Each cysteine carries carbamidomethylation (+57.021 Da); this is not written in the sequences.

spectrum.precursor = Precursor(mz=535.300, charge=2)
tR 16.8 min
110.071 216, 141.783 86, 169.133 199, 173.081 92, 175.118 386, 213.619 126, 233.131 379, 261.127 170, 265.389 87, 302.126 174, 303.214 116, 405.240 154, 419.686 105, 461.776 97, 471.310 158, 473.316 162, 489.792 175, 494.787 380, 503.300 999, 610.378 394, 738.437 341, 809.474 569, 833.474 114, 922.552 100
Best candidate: M(ox)LAQHAVKR, probability 0.99
Modified residues: oxidation on M1
Cleavages seen: 7 of 8
Species: Mus musculus
Stretches of unproven order: A6-V7
Interpreted peaks:
y1	175.118
y2	303.214
y4	473.316
y5	610.378
y6	738.437
y7	809.474
y7^2	405.240
y8	922.552
y8^2	461.776
b2	261.127
a2	233.131
precursor-64^2	503.300
imm H	110.071

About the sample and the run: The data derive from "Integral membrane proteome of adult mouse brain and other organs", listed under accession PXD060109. Source organism: Mus musculus. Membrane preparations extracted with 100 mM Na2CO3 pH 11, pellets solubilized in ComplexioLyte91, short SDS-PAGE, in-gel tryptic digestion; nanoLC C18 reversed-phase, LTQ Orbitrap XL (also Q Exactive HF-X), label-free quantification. The sample: genotype: wild type; material: spleen; extract: integral membrane fraction (carbonate-extracted); time: adult. The peptides result from digestion with trypsin.